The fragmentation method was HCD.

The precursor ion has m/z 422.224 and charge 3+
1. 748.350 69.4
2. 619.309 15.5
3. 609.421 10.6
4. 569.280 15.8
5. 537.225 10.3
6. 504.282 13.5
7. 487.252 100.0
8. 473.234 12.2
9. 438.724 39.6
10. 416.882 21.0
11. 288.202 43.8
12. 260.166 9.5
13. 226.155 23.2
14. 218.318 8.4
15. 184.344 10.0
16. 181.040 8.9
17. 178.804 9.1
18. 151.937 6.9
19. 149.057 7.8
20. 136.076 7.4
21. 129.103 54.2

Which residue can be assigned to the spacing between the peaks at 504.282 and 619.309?
Gap: 115.027 | Match: aspartate (D) | Residue mass: 115.027

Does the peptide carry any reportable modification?
No, nothing to report.

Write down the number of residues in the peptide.
10 residues long.

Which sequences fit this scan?
- KYPKEDSEIR - 99%

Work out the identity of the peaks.
ion	m/z
immonium Y	136.076
internal PK	226.155
y2	288.202
y7++	438.724
y8++	487.252
y4	504.282
y5	619.309
y6	748.350

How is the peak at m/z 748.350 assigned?
m/z 748.350 is assigned as y6, that is, the last 6 residues (EDSEIR), charge 1+.

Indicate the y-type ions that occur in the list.
y2, y4, y5, y6, y7 and y8.

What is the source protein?
Ketohexokinase (KHK, P50053), residues 22 to 31.